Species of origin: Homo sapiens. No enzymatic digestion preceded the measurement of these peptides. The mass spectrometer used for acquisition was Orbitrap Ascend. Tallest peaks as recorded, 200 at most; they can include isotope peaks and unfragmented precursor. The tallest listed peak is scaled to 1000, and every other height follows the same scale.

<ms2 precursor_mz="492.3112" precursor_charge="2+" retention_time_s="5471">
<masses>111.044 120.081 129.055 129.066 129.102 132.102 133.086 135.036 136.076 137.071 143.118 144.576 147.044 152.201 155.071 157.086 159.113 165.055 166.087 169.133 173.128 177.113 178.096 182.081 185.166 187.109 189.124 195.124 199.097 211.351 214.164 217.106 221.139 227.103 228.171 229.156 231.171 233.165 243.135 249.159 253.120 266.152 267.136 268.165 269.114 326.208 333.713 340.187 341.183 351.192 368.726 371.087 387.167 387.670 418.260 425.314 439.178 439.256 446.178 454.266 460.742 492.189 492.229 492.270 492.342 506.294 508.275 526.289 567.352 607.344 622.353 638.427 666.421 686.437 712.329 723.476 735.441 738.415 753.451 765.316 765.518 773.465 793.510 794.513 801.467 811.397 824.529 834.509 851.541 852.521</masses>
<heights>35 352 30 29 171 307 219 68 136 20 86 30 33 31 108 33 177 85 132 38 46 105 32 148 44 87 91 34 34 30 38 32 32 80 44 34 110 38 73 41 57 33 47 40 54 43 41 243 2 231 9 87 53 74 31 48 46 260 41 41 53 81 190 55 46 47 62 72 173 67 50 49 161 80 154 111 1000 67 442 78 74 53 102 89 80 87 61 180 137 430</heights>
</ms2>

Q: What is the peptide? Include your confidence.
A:
1. KVPEIVSVL 99%

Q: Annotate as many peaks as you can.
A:
132.102 y1
228.171 b2
231.171 y2
333.713 b6^2
340.187 PEI internal
439.256 VPEI internal
454.266 b4
526.289 PEIVS internal
567.352 b5
638.427 a6
666.421 b6
735.441 b7-18
753.451 b7
824.529 a8
834.509 b8-18
852.521 b8